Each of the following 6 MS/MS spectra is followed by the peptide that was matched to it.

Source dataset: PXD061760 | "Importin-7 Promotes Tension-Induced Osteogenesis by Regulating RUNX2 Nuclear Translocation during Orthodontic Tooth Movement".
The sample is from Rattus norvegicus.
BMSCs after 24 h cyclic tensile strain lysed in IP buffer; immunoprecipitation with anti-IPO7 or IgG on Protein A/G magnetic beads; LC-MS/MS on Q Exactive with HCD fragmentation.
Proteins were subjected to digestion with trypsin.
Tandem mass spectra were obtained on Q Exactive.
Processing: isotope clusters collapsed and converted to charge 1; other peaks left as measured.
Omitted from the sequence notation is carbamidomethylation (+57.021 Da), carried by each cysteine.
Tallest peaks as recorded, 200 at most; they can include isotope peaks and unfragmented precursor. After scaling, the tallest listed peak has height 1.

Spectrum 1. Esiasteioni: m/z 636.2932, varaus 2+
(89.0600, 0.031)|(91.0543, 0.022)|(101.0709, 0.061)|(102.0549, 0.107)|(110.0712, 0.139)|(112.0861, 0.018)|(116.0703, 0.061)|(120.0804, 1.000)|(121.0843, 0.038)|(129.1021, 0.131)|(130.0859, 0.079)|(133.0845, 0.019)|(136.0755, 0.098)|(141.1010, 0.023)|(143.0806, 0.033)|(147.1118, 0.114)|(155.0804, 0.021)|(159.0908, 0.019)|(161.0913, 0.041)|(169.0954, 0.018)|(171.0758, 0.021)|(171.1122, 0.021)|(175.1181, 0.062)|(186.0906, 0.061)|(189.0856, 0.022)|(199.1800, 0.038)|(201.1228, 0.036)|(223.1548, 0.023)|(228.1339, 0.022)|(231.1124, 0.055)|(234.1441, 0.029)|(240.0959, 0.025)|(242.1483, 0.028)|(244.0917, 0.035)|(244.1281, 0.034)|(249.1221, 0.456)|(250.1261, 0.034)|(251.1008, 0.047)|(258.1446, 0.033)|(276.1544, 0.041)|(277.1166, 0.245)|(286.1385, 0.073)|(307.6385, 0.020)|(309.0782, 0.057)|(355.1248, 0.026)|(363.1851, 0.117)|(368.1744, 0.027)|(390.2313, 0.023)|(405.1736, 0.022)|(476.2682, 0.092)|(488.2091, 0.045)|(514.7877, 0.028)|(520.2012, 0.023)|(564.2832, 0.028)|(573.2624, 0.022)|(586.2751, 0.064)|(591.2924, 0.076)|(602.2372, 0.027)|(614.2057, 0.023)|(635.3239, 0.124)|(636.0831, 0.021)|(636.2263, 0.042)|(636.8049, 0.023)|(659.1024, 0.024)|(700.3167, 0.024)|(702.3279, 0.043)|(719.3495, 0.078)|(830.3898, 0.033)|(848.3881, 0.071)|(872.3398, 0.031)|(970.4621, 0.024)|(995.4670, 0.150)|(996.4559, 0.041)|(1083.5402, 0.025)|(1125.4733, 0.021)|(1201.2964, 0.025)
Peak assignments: 147.1118 -> y1, 276.1544 -> y2, 363.1851 -> y3, 476.2682 -> y4, 591.2924 -> y5, 719.3495 -> y6, 848.3881 -> y7, 995.4670 -> y8, 277.1166 -> b2, 1125.4733 -> b9, 129.1021 -> y1-H2O, 130.0859 -> y1-NH3, 258.1446 -> y2-H2O, 702.3279 -> y6-NH3, 830.3898 -> y7-H2O, 249.1221 -> a2, 201.1228 -> int LS, 244.0917 -> int QD, 405.1736 -> int FEQ, 520.2012 -> int FEQD, 101.0709 -> Imm-Q, 102.0549 -> Imm-E, 120.0804 -> Imm-F, 121.0843 -> Imm-F iso1, 250.1261 -> a2 iso1
Best match: FEFEQDLSEK
Probability correct: 99%

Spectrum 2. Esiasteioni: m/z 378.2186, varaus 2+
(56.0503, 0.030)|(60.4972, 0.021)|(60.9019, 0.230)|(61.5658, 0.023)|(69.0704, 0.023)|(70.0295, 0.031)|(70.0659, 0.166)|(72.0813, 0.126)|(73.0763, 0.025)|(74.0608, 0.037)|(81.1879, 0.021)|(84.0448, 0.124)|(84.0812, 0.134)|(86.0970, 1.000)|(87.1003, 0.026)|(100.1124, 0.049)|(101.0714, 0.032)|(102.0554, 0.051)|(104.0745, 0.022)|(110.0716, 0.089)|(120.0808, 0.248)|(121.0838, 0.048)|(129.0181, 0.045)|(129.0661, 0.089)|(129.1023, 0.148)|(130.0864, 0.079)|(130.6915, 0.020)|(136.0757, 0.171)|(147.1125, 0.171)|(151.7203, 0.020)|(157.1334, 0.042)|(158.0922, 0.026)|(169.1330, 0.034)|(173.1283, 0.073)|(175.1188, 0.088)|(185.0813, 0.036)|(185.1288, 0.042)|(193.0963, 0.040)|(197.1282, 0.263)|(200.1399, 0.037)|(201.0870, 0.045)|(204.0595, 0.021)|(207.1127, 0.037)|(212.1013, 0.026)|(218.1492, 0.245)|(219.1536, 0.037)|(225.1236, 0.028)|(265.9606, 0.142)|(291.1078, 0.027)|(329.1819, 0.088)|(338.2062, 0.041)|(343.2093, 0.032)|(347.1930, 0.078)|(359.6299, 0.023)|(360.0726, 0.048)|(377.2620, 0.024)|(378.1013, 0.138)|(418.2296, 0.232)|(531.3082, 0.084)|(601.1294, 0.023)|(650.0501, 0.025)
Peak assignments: 147.1125 -> y1, 218.1492 -> y2, 418.2296 -> y4, 531.3082 -> y5, 225.1236 -> b2, 338.2062 -> b3, 129.1023 -> y1-H2O, 130.0864 -> y1-NH3, 200.1399 -> y2-H2O, 207.1127 -> b2-H2O, 84.0448 -> a1, 197.1282 -> a2, 201.0870 -> int EA, 84.0812 -> Imm-K-NH3, 86.0970 -> Imm-L/I, 101.0714 -> Imm-Q, 102.0554 -> Imm-E, 87.1003 -> Imm-L/I iso1, 219.1536 -> y2 iso1
Best match: [Gln->pyro-Glu]-QILEAAK
Probability correct: 90%

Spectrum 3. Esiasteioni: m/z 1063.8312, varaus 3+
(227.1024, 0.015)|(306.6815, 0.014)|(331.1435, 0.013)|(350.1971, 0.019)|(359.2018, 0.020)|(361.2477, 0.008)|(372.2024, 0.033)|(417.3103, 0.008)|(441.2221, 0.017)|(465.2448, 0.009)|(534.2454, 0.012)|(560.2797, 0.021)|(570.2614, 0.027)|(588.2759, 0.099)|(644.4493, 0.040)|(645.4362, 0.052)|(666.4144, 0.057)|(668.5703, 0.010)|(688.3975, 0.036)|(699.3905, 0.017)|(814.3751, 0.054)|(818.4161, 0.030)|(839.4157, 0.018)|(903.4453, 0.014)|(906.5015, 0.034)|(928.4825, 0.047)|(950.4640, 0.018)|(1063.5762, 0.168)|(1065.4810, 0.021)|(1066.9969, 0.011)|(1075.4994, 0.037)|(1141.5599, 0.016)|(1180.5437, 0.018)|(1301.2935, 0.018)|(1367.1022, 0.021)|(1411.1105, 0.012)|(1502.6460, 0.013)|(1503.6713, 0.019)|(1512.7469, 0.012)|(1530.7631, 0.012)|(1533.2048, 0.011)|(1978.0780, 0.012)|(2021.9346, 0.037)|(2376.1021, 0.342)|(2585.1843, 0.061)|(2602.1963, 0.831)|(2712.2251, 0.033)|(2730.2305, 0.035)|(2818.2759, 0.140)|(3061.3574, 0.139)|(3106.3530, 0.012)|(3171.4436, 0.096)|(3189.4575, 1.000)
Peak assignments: 359.2018 -> y3, 306.6815 -> y5++, 699.3905 -> y6, 350.1971 -> y6++, 465.2448 -> y8++, 903.4453 -> y17++, 2021.9346 -> y19, 1075.4994 -> y20++, 2376.1021 -> y22, 2602.1963 -> y24, 2818.2759 -> y26, 3061.3574 -> y28, 372.2024 -> b3, 588.2759 -> b5, 814.3751 -> b7, 1141.5599 -> y10-NH3, 1512.7469 -> y15-NH3, 1066.9969 -> y20-NH3++, 2585.1843 -> y24-NH3, 441.2221 -> b4-H2O, 570.2614 -> b5-H2O, 560.2797 -> a5, 3189.4575 -> p, 227.1024 -> int EP
Best match: KGWSEPEPEQSEEFGGGTVTQTESPRPSR
Probability correct: 90%

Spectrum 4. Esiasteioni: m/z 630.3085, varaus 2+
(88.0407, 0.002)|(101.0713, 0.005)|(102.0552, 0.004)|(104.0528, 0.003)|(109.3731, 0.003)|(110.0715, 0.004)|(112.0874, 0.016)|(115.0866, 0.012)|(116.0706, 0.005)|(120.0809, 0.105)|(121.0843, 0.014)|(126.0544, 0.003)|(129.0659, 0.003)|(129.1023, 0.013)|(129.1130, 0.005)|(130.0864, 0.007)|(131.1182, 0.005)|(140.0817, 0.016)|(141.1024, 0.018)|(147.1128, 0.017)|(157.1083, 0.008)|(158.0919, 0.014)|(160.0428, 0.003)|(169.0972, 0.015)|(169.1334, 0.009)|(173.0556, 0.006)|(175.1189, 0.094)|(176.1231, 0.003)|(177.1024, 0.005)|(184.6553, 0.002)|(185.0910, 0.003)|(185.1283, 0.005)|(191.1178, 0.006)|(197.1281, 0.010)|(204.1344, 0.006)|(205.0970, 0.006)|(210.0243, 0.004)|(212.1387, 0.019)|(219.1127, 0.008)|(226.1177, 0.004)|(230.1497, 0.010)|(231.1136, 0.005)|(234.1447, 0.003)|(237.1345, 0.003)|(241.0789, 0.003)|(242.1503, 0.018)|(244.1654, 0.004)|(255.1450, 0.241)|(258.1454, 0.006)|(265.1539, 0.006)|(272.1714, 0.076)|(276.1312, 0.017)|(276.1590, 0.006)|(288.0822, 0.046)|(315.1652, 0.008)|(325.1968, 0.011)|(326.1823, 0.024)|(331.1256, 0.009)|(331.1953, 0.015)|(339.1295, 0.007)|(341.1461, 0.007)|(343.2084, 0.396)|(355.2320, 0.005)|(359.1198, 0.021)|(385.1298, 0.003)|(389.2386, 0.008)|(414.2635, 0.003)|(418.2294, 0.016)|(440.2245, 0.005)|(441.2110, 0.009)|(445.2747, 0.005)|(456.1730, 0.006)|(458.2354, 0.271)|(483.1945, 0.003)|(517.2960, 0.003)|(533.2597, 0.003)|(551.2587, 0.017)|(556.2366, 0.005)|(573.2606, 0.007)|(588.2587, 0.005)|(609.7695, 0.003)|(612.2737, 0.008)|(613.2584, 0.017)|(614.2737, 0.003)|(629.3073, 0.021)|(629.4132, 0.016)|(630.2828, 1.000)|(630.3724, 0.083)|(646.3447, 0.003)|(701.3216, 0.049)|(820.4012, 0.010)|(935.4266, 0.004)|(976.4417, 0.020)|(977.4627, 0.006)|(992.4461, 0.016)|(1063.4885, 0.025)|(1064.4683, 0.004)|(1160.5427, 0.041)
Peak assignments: 147.1128 -> y1, 234.1447 -> y2, 331.1953 -> y3, 418.2294 -> y4, 533.2597 -> y5, 646.3447 -> y6, 820.4012 -> y8, 935.4266 -> y9, 992.4461 -> y10, 1063.4885 -> y11, 1160.5427 -> y12, 197.1281 -> b2, 614.2737 -> b7, 129.1023 -> y1-H2O, 130.0864 -> y1-NH3, 169.1334 -> a2, 88.0407 -> Imm-D
Best match: VPAGDSSLDSPSK
Probability correct: 90%

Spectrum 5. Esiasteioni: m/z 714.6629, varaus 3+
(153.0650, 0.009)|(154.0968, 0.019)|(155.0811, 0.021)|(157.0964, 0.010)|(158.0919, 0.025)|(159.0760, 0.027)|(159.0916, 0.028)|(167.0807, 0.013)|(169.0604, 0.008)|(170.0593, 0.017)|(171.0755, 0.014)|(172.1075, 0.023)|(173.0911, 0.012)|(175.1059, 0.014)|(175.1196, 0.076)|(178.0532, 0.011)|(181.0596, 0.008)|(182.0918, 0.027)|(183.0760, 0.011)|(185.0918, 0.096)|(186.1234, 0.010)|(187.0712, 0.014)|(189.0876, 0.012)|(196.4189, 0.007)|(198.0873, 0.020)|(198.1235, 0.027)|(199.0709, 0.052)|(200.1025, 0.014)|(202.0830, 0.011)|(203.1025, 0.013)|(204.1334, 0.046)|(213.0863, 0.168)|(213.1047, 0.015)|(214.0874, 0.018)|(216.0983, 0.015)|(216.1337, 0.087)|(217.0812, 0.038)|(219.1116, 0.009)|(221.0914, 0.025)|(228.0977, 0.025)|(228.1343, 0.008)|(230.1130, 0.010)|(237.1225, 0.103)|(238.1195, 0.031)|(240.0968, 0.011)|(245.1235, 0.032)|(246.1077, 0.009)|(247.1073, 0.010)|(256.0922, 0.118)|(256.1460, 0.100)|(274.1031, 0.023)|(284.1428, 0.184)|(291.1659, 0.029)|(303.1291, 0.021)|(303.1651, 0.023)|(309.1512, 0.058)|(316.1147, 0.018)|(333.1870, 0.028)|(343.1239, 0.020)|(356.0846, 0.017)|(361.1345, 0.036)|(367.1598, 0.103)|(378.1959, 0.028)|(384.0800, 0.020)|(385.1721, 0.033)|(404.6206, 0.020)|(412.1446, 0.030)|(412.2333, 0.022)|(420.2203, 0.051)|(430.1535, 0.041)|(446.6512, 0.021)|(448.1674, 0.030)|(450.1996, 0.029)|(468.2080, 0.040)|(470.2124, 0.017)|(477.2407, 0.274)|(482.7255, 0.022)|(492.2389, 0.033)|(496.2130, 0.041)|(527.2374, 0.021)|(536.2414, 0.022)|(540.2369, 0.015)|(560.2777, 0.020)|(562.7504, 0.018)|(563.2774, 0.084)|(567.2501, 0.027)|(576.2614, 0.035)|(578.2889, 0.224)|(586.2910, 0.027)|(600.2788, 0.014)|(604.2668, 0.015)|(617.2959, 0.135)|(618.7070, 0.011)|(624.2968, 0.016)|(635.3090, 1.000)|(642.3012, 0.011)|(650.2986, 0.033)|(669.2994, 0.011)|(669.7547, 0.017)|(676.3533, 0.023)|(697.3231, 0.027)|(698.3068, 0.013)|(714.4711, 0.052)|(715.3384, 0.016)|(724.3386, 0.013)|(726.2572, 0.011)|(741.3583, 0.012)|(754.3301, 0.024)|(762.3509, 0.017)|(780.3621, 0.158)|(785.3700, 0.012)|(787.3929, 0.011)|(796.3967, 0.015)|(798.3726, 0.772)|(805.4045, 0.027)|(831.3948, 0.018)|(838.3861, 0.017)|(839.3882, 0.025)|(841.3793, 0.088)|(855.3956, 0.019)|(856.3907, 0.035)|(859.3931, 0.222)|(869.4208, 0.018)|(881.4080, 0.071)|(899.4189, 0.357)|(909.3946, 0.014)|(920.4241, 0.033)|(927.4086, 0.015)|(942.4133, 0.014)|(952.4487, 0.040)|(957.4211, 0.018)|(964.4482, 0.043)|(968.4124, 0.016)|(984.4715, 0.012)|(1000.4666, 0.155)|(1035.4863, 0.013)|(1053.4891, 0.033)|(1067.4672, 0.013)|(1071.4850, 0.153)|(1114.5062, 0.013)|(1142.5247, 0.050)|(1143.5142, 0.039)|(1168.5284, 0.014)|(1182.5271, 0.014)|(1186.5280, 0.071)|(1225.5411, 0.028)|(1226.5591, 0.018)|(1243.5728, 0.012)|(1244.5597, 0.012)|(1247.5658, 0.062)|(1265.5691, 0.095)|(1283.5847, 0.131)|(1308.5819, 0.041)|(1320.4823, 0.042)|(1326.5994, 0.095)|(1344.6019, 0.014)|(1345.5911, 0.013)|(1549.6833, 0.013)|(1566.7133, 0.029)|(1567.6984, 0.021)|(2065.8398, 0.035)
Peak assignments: 175.1196 -> y1, 333.1870 -> y3, 420.2203 -> y4, 477.2407 -> y5, 578.2889 -> y6, 635.3090 -> y7, 798.3726 -> y8, 899.4189 -> y9, 1000.4666 -> y10, 1186.5280 -> y12, 1283.5847 -> y13, 642.3012 -> y13++, 1566.7133 -> y15, 274.1031 -> b3, 361.1345 -> b4, 448.1674 -> b5, 576.2614 -> b6, 859.3931 -> b8, 536.2414 -> b10++, 1344.6019 -> b13, 754.3301 -> b14++, 158.0919 -> y1-NH3, 245.1235 -> y2-NH3, 560.2777 -> y6-H2O, 617.2959 -> y7-H2O, 309.1512 -> y7-H2O++, 780.3621 -> y8-H2O, 881.4080 -> y9-H2O, 1053.4891 -> y11-H2O, 1168.5284 -> y12-H2O, 1265.5691 -> y13-H2O, 1549.6833 -> y15-NH3, 839.3882 -> y16-NH3++, 256.0922 -> b3-H2O, 343.1239 -> b4-H2O, 430.1535 -> b5-H2O, 841.3793 -> b8-H2O, 470.2124 -> b9-NH3++, 527.2374 -> b10-H2O++, 562.7504 -> b11-H2O++, 1225.5411 -> b12-H2O, 1326.5994 -> b13-H2O, 246.1077 -> a3, 831.3948 -> a8, 1071.4850 -> p++, 155.0811 -> int AT-H2O, 159.0760 -> int GT, 173.0911 -> int AT, 175.1059 -> int TT-CO, 185.0918 -> int PD-CO, 187.0712 -> int DA, 189.0876 -> int SE-CO, 198.0873 -> int GTG-H2O, 198.1235 -> int SK-H2O, 199.0709 -> int SE-H2O, 203.1025 -> int TT, 213.0863 -> int PD, 216.0983 -> int GTG, 216.1337 -> int SK, 217.0812 -> int SE, 221.0914 -> int YG, 303.1291 -> int GTGS, 303.1651 -> int SSK, 385.1721 -> int PDAT, 412.2333 -> int KPW, 159.0916 -> Imm-W, 214.0874 -> int PD iso1
Best match: GSESSKPWPDATTYGTGSASR
Probability correct: 99%

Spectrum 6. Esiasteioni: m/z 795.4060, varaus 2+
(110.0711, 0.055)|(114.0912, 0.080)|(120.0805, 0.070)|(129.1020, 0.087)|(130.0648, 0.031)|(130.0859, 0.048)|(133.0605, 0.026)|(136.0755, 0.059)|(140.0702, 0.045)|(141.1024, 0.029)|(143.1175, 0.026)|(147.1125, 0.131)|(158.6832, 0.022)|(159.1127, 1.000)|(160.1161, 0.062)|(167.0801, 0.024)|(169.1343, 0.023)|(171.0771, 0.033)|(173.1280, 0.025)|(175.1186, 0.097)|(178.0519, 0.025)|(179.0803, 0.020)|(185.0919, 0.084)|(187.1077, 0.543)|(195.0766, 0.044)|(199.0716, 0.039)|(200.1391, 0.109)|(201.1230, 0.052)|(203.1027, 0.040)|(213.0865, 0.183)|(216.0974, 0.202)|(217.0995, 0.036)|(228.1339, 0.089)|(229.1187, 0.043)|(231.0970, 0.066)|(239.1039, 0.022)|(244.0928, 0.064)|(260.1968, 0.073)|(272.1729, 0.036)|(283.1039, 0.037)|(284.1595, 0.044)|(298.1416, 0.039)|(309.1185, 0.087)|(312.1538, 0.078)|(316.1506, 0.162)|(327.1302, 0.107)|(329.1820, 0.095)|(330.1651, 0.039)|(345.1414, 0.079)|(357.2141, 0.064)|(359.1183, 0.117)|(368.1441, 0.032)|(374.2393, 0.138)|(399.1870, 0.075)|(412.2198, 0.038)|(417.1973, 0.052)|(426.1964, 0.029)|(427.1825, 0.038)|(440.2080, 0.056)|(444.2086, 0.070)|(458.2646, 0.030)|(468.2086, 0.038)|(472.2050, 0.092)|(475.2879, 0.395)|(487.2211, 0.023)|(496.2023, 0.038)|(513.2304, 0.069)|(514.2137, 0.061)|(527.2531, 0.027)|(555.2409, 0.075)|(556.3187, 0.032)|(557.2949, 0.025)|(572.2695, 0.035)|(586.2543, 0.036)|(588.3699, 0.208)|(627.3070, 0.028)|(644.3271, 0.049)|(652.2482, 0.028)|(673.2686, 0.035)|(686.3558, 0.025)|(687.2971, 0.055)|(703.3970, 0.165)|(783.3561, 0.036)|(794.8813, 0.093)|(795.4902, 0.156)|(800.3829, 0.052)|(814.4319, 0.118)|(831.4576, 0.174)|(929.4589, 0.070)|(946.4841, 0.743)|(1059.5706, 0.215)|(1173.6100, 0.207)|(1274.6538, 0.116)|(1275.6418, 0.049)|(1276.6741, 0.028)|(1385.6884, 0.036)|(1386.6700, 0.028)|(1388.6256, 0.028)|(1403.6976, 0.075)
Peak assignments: 147.1125 -> y1, 260.1968 -> y2, 374.2393 -> y3, 475.2879 -> y4, 588.3699 -> y5, 703.3970 -> y6, 831.4576 -> y7, 946.4841 -> y8, 1059.5706 -> y9, 1173.6100 -> y10, 1274.6538 -> y11, 1403.6976 -> y12, 187.1077 -> b2, 316.1506 -> b3, 417.1973 -> b4, 644.3271 -> b6, 129.1020 -> y1-H2O, 130.0859 -> y1-NH3, 357.2141 -> y3-NH3, 458.2646 -> y4-NH3, 814.4319 -> y7-NH3, 929.4589 -> y8-NH3, 1385.6884 -> y12-H2O, 1386.6700 -> y12-NH3, 298.1416 -> b3-H2O, 399.1870 -> b4-H2O, 513.2304 -> b5-H2O, 514.2137 -> b5-NH3, 159.1127 -> a2, 200.1391 -> int NI-CO, 201.1230 -> int VE-CO, 203.1027 -> int ET-CO, 213.0865 -> int ET-H2O, 216.0974 -> int TN, 228.1339 -> int NI, 229.1187 -> int VE, 231.0970 -> int ET, 244.0928 -> int DQ, 312.1538 -> int VET-H2O, 327.1302 -> int ETN-H2O, 329.1820 -> int TNI, 330.1651 -> int VET, 345.1414 -> int ETN, 359.1183 -> int DQD, 444.2086 -> int VETN, 472.2050 -> int IDQD, 160.1161 -> a2 iso1, 217.0995 -> int TN iso1
Best match: SVETNIDQDITNLK
Probability correct: 99%